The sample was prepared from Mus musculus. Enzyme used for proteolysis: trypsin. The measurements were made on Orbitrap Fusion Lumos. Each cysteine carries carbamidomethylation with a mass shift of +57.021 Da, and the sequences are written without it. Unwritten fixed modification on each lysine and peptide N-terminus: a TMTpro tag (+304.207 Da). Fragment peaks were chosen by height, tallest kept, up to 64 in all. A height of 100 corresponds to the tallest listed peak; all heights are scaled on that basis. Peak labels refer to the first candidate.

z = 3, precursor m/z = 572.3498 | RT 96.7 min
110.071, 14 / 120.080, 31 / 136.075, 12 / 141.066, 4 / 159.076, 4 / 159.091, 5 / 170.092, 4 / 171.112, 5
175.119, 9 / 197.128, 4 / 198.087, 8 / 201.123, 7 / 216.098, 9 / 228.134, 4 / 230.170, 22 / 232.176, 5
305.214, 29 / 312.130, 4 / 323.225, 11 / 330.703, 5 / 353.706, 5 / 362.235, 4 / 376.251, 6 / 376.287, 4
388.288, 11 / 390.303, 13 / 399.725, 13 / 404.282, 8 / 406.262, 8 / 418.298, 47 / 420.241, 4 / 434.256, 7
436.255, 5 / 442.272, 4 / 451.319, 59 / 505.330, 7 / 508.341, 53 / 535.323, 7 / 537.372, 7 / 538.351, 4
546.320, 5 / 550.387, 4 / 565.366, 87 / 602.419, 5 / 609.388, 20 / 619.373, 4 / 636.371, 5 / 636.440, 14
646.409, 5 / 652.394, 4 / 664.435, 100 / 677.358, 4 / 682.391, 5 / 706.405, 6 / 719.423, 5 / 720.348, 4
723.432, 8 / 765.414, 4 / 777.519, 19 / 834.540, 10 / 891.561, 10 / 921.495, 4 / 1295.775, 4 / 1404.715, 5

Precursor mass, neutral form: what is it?
Neutral mass = 3 × (m/z − 1.00728) = 1714.028 Da.

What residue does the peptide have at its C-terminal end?
K (lysine).

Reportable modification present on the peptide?
No reportable modification.

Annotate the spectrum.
{"451.319": "y1 +K", "508.341": "y2 +G", "609.388": "y3 +T", "723.432": "y4 +N", "418.298": "b1 +L", "565.366": "b2 +F", "664.435": "b3 +V", "777.519": "b4 +I", "834.540": "b5 +G", "891.561": "b6 +G", "706.405": "y4-NH3", "353.706": "y4-NH3++", "921.495": "y7-NH3", "390.303": "a1", "537.372": "a2", "636.440": "a3", "141.066": "int GT-H2O", "159.076": "int GT", "171.112": "int IG", "198.087": "int TN-H2O", "216.098": "int TN", "228.134": "int IGG", "120.080": "Imm-F", "305.214": "intact tag"}

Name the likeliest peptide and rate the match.
LFVIGGTNTGK
Confidence: firm
Not ruled out: n/a

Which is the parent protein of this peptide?
WD repeat-containing protein 89 (Wdr89, Q9D0R9), residues 288 to 298.

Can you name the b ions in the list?
b1, b2, b3, b4, b5 and b6.

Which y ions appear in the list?
y1, y2, y3 and y4.